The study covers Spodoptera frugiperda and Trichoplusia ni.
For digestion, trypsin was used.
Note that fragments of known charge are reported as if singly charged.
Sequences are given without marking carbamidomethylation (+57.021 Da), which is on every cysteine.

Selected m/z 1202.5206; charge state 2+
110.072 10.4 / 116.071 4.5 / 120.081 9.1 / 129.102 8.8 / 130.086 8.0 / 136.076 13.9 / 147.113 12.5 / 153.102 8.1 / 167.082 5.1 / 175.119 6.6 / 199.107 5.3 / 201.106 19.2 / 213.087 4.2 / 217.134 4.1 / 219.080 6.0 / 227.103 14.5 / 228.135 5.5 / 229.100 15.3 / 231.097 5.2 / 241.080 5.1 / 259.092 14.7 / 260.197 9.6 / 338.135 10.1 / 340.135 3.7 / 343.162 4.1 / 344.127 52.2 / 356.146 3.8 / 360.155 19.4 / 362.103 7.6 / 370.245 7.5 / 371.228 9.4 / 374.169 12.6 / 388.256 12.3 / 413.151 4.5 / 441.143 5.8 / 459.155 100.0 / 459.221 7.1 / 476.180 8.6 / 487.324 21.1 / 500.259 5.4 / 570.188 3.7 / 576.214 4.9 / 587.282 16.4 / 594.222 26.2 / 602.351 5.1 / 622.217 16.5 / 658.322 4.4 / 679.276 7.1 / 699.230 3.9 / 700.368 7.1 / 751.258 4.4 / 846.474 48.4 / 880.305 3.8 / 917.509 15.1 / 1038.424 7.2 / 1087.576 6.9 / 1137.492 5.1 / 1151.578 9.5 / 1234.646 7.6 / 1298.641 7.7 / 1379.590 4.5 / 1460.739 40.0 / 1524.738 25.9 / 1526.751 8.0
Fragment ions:
y1 +K: 147.113
y2 +I: 260.197
y3 +Q: 388.256
y4 +V: 487.324
y5 +D: 602.351
y7 +PF: 846.474
y8 +A: 917.509
y10 +SM(+15.99): 1151.578
y11 +F: 1298.641
y13 +PE: 1524.738
b2 +EE: 259.092
b3 +P: 356.146
b7: 880.305
y1-18: 129.102
y1-17: 130.086
y3-18: 370.245
y3-17: 371.228
y10-64: 1087.576
y11-64: 1234.646
y13-64: 1460.739
b2-18: 241.080
b3-18: 338.135
b6-18: 699.230
a2: 231.097
internal DVQ: 343.162
internal PMD: 344.127
internal PFD: 360.155
internal MDD: 362.103
internal PEF: 374.169
internal PMDD: 459.155
internal PFDV: 459.221
internal PFDVQ: 587.282
internal PMDDY: 622.217
internal PEFSM(+15.99)A: 679.276
internal PFDVQI: 700.368
immonium F: 120.081
immonium Y: 136.076
Rank 1: EEPMDDYPEFSM(+15.99)APFDVQIK, high
Mods: oxidation on M12; Molecular formula: C107H154N22O37S2; Calculated mass: 2403.0287 Da; Precursor error: -0.8 ppm; Intensity explained: 74%; Backbone bonds with an ion: 12 of 19; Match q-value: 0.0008; Protein: U1 small nuclear ribonucleoprotein 70 kDa (LOC118280838, A0A9R0DJP9); Location: 332-351; Protein's organism: Spodoptera frugiperda